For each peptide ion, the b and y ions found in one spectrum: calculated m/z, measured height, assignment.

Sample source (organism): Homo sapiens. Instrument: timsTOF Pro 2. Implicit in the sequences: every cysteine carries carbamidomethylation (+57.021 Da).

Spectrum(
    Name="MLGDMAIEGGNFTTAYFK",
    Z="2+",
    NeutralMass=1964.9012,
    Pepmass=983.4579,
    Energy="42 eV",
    data=[
    (245.13,100,"b2"),
    (294.18,73,"y2"),
    (417.18,42,"b4"),
    (457.24,52,"y3"),
    (528.28,39,"y4"),
    (548.22,8,"b5"),
    (619.26,64,"b6"),
    (629.33,55,"y5"),
    (730.38,16,"y6"),
    (732.34,78,"b7"),
    (861.38,39,"b8"),
    (877.45,18,"y7"),
    (918.41,75,"b9"),
    (975.43,30,"b10"),
    (991.49,32,"y8"),
    (1048.51,53,"y9"),
    (1089.47,7,"b11"),
    (1105.53,29,"y10"),
    (1234.57,42,"y11"),
    (1347.66,27,"y12"),
    (1418.70,40,"y13"),
    (1672.73,33,"b16")
]
)

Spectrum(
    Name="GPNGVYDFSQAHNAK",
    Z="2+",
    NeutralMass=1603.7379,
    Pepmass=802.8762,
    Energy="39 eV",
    data=[
    (218.15,53,"y2"),
    (269.12,44,"b3"),
    (326.15,79,"b4"),
    (332.19,71,"y3"),
    (425.21,48,"b5"),
    (469.25,33,"y4"),
    (540.29,36,"y5"),
    (588.28,40,"b6"),
    (703.30,35,"b7"),
    (755.38,63,"y7"),
    (850.37,36,"b8"),
    (902.45,41,"y8"),
    (1017.47,100,"y9"),
    (1180.54,56,"y10"),
    (1279.61,36,"y11"),
    (1336.63,8,"y12")
]
)

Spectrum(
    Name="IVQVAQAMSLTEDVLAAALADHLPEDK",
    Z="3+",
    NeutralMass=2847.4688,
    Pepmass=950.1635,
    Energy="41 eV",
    data=[
    (341.22,91,"b3"),
    (440.29,70,"b4"),
    (488.24,100,"y4"),
    (511.32,78,"b5"),
    (590.30,72,"y11^2"),
    (601.32,58,"y5"),
    (639.38,64,"b6"),
    (710.42,31,"b7"),
    (738.38,36,"y6"),
    (841.46,89,"b8"),
    (853.93,96,"y16^2"),
    (904.46,26,"y17^2"),
    (928.49,58,"b9"),
    (1070.04,79,"y20^2"),
    (1105.55,98,"y21^2"),
    (1108.56,56,"y10"),
    (1169.58,26,"y22^2"),
    (1179.60,59,"y11"),
    (1205.10,72,"y23^2"),
    (1250.64,51,"y12"),
    (1254.64,94,"y24^2")
]
)

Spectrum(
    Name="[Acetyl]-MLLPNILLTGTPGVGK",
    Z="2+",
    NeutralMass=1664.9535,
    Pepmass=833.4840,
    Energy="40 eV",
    data=[
    (287.14,82,"b2"),
    (400.23,58,"b3"),
    (457.28,99,"y5"),
    (558.32,53,"y6"),
    (615.35,10,"y7"),
    (716.39,93,"y8"),
    (724.41,31,"b6"),
    (829.48,100,"y9"),
    (837.49,64,"b7"),
    (942.56,22,"y10"),
    (1055.65,54,"y11"),
    (1266.74,28,"y13")
]
)

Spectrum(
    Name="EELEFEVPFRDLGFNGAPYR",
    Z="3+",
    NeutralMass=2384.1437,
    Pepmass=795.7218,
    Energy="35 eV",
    data=[
    (259.09,15,"b2"),
    (339.17,10,"y6^2"),
    (372.18,19,"b3"),
    (412.71,18,"y7^2"),
    (435.24,28,"y3"),
    (501.22,17,"b4"),
    (506.27,19,"y4"),
    (563.29,4,"y5"),
    (648.29,26,"b5"),
    (677.34,19,"y6"),
    (696.33,33,"b11^2"),
    (706.86,12,"y12^2"),
    (755.38,100,"y13^2"),
    (777.33,25,"b6"),
    (804.92,54,"y14^2"),
    (824.40,19,"y7"),
    (869.44,39,"y15^2"),
    (876.40,17,"b7"),
    (881.43,9,"y8"),
    (940.45,8,"b16^2"),
    (942.97,53,"y16^2"),
    (994.51,20,"y9"),
    (1007.49,56,"y17^2"),
    (1064.04,26,"y18^2"),
    (1128.56,24,"y19^2")
]
)

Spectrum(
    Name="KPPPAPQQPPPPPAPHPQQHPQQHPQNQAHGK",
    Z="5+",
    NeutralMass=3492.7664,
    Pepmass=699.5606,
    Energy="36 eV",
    data=[
    (341.19,38,"y3"),
    (422.74,53,"b8^2"),
    (491.30,100,"b5"),
    (508.75,33,"y9^2"),
    (844.47,48,"b8"),
    (879.44,19,"y8"),
    (930.45,20,"y16^2"),
    (1180.08,42,"y21^2"),
    (1277.13,17,"y23^2"),
    (1369.67,17,"y12")
]
)

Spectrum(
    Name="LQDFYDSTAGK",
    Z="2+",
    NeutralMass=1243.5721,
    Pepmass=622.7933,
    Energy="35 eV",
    data=[
    (242.15,40,"b2"),
    (357.18,44,"b3"),
    (376.22,28,"y4"),
    (463.25,66,"y5"),
    (504.25,41,"b4"),
    (578.28,22,"y6"),
    (741.34,72,"y7"),
    (888.41,30,"y8"),
    (1003.44,100,"y9"),
    (1131.50,43,"y10")
]
)